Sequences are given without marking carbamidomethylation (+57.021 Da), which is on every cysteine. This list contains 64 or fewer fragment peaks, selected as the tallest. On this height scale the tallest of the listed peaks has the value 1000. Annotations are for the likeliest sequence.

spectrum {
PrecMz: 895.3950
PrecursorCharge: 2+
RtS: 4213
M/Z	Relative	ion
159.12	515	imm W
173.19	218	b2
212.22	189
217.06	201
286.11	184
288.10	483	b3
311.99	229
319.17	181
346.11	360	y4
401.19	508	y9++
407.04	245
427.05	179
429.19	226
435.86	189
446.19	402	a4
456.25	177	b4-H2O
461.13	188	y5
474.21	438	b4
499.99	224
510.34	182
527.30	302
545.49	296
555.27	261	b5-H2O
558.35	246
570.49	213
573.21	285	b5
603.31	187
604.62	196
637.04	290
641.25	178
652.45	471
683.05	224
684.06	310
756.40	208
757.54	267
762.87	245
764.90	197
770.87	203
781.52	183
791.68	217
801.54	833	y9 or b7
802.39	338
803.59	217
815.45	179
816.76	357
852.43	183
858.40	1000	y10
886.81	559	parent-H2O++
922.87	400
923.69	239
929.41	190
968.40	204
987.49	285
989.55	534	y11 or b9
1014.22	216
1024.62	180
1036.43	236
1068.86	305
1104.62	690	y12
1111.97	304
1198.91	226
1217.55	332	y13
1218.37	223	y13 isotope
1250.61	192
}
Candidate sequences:
1. TADWVIDMGPEGGDGGGR	99%
PTMs: none; Elemental formula: C74H112N22O28S; Monoisotopic mass: 1788.7737 Da; Precursor error: +1.0 ppm; Intensity explained: 42%; Bonds covered: 9 of 17; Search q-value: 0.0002; Observed mass: 1788.775 Da; Residues whose order the peaks leave open: T1-A2, D7-M8, P10-G13, G15-R18

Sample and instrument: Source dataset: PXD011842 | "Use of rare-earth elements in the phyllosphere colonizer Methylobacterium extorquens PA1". The sample was obtained from Methylorubrum extorquens PA1. Sample conditions: strain: PA1; material: bacterial cells. The peptides come from proteins digested with trypsin. MS/MS on Orbitrap Fusion, fragmentation by HCD. Expect fragment mass errors of up to 0.5 m/z.